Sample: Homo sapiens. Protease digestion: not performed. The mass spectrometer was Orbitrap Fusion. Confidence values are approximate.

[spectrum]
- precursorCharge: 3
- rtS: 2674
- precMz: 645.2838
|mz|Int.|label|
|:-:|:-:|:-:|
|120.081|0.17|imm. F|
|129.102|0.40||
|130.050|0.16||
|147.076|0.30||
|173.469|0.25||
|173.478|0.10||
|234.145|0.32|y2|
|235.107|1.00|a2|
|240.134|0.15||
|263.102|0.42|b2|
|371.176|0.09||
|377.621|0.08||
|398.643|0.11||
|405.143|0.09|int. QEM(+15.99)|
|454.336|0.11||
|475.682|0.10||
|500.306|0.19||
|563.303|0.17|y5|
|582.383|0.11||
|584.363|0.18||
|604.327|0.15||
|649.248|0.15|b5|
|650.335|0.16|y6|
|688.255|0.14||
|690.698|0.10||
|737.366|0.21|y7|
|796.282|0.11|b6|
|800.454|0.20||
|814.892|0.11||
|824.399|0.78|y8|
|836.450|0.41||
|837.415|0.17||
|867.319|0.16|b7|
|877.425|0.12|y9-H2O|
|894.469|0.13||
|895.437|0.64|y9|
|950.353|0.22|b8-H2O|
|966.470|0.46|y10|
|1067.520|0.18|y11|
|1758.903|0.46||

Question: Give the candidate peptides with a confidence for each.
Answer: DFEQEM(+15.99)ATAASSSSLEKS
Estimated probability: 99%

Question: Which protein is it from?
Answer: Actin, cytoplasmic 2 (ACTG1, P63261), residues 222 to 239; the same sequence is also encoded elsewhere (other genes: 2).

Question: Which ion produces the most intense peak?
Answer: Identity of m/z 235.107: a2 - the first 2 residues (DF), charge 1+, minus CO.